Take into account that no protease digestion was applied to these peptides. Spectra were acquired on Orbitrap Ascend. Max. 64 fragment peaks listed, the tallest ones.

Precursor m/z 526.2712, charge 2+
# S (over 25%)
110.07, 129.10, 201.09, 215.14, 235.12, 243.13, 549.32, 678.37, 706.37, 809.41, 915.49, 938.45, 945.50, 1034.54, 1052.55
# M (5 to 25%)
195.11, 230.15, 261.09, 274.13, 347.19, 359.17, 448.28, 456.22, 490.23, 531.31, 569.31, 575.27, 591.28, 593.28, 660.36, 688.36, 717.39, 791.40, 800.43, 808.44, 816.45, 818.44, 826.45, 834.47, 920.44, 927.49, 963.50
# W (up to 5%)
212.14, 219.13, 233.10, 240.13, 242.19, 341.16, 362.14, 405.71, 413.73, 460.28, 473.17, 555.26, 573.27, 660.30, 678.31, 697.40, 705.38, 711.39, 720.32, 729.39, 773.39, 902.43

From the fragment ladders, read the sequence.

Taking the precursor at m/z 526.2712 with its charge of 2+, we get a neutral mass of 1050.528 Da.

Starting from water plus a proton (19.018), the y series reads from the C-terminus:
y2 219.13: +200.11 = a gap, perhaps L/I + S, or T + V
y4 448.28: +229.15 = a gap, perhaps K + T
y5 549.32: +101.04 = T
y6 678.37: +129.05 = E
y7 809.41: +131.04 = M
y8 938.45: +129.04 = E
From the final y ion to the whole peptide (MH+): 113.09 = L/I

The b ladder begins at 1.007 (a proton) and is read from the N-terminus:
b2 243.13: +242.12 = a gap, perhaps E + L/I, or K + N
b? 920.44: +677.31 = a gap, not read here
From the last b ion up to MH+ less water: 113.08 = L/I

Across the two ladders, b 920.44 to the complement of y 219.13: 87.03 = S

Together the steps give LEMET(229.15 Da)SL, with each open stretch written as its mass. Read L as L or I.

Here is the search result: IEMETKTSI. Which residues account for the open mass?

229.15: KT, 229.143 by calculation
Total: 1050.527 Da calculated, 1050.528 Da from the precursor.

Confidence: confident, 99%
Marked peaks: a2 at 215.14, y2 at 219.13, b2 at 243.13, internal-MET at 362.14, y4 at 448.28, internal-METK at 490.23, y5-H2O at 531.31, y5 at 549.32, y6-H2O at 660.36, y6 at 678.37, y7-H2O at 791.40, y7 at 809.41, b8-H2O at 902.43, b8 at 920.44, y8 at 938.45